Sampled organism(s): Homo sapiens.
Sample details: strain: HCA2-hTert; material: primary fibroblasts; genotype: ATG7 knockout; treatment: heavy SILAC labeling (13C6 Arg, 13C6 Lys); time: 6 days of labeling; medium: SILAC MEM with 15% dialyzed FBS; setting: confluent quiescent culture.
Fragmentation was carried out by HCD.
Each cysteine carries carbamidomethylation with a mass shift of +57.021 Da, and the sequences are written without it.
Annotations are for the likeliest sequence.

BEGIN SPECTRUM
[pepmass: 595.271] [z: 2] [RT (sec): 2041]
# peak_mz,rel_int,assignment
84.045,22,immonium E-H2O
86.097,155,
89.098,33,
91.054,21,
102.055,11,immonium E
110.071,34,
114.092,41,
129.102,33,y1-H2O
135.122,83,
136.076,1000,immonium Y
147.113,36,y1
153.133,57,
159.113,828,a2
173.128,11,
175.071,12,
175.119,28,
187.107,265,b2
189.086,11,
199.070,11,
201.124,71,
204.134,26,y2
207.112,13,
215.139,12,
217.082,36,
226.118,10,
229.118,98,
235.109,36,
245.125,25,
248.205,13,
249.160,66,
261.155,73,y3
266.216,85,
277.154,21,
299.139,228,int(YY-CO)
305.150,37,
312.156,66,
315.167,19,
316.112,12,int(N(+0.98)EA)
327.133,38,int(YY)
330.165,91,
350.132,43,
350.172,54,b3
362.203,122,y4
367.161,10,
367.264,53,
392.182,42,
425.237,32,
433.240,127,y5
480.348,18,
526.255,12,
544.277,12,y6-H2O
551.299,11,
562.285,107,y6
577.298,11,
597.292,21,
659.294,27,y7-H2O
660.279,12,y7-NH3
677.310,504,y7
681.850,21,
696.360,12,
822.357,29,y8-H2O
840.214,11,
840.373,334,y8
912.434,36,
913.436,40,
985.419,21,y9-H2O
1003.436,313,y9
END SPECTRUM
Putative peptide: SVYYN(+0.98)EATGGK
Estimated confidence: confident
PTMs: deamidation on N5
Monoisotopic mass: 1188.5299 Da
Intensity explained: 73%
Bond coverage: 9 of 10
Protein's organism: Homo sapiens
Stretches of unproven order: S1-V2